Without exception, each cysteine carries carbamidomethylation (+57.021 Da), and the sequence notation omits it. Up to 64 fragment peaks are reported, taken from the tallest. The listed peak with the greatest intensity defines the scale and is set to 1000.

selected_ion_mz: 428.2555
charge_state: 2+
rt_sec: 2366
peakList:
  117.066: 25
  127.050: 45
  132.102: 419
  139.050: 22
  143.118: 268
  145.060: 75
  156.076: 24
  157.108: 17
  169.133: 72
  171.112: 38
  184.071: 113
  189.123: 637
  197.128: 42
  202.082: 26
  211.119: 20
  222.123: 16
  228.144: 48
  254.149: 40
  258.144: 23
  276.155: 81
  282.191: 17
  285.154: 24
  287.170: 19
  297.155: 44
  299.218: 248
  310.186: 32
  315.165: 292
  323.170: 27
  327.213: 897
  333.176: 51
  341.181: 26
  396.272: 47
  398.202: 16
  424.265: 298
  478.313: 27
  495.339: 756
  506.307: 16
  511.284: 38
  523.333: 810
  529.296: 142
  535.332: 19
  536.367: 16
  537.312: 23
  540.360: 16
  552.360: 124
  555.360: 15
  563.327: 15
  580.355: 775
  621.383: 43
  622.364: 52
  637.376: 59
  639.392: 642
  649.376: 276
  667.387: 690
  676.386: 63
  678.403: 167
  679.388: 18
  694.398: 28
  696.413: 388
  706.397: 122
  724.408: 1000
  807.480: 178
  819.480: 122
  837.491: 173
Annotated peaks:
724.408  b8+
327.213  b3+
523.333  b5+
580.355  b6+
495.339  a5+
667.387  b7+
639.392  a7+
189.123  y2+
132.102  y1+
696.413  a8+
424.265  b4+
315.165  y4-H2O+
649.376  b7-H2O+
299.218  a3+
529.296  y6+
552.360  a6+
706.397  b8-H2O+
184.071  int. GSG-H2O
276.155  y3+
145.060  int. GS
169.133  int. VP-CO
333.176  y4+
228.144  b2+
396.272  a4+
127.050  int. GS-H2O
197.128  int. VP
254.149  int. PVG
171.112  y2-H2O+
511.284  y6-H2O+
310.186  b3-NH3+
341.181  int. PVGS
202.082  int. GSG
117.066  int. GS-CO
258.144  y3-H2O+
211.119  b2-NH3+
506.307  b5-NH3+
398.202  int. PVGSG
563.327  b6-NH3+
ID: RAVPVGSGL - 99%
PTMs: none | Elemental formula: C37H66N12O11 | Calculated mass: 854.4974 Da | Precursor error: -1.1 ppm | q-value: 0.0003 | Source protein: tRNA dimethylallyltransferase (TRIT1, Q9H3H1) | Position in protein: 8-16 | Order not shown by the fragments: R1-A2

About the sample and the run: Recorded for this sample: organism: Homo sapiens infected with Mycobacterium bovis BCG; strain: THP-1; material: macrophage-like cells (PMA-differentiated); treatment: infection with BCG-GFP; extract: HLA class I-bound peptides (W6/32 immunoprecipitation); fraction: pooled odd HPLC fractions. The workflow contained no protease digestion step. The instrument used was Orbitrap Fusion Lumos.